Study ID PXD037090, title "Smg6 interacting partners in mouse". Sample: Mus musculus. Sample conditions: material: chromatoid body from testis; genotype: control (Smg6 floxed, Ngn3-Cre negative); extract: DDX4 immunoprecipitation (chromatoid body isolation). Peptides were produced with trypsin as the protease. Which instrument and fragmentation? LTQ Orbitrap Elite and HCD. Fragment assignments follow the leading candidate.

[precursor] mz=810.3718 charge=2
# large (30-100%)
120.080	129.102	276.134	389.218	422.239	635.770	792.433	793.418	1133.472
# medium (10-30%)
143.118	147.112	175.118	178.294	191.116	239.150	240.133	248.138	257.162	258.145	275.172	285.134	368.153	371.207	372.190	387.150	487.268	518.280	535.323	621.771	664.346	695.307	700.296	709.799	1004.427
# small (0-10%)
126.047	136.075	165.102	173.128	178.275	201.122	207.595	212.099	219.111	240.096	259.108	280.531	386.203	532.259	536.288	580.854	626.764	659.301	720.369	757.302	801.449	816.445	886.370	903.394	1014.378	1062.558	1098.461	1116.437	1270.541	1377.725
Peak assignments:
mz,ion
120.08,immonium F
239.15,b2-H2O
240.13,b2-NH3
257.16,b2
386.20,b3
387.15,internal QEE
487.27,y4
626.76,b10-H2O++
635.77,b10++
700.30,b11-H2O++
886.37,b7-NH3
903.39,b7
1004.43,b8
1116.44,b9-NH3
1133.47,b9
1270.54,b10
Possible peptides:
* KQEEQMETEHFAL, 99%
Modified residues: none | Chemical formula: C69H106N18O25S | Neutral mass: 1618.729 Da